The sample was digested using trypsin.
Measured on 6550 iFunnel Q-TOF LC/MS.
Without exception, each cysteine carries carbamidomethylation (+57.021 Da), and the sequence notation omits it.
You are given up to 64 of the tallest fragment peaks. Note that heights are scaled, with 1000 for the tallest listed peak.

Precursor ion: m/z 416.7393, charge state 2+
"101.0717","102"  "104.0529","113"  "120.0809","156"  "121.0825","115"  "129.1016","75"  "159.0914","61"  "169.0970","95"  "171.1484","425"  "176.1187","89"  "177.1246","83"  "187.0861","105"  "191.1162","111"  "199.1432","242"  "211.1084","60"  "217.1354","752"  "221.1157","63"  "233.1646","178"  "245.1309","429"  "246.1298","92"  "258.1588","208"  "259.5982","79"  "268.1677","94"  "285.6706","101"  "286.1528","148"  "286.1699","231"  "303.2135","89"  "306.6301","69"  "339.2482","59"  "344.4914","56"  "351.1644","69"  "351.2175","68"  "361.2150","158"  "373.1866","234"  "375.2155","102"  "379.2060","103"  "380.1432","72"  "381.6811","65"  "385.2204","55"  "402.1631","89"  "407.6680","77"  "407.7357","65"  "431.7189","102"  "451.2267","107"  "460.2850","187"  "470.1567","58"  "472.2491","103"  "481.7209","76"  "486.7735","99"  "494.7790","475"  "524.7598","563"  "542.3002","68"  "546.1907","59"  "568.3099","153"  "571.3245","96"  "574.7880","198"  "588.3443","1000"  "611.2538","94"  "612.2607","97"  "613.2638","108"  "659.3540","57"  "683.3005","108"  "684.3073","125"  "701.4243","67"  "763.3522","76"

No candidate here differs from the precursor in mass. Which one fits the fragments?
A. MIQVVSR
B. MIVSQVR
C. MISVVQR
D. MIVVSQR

Candidate A, MIQVVSR.

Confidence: confident, 99%
Interpreted peaks:
361.22,y3
460.29,y4
588.34,y5
701.42,y6
351.22,y6++
245.13,b2
373.19,b3
571.32,b5
285.67,y5-H2O++
217.14,a2
407.74,prec-H2O++
101.07,Imm-Q
104.05,Imm-M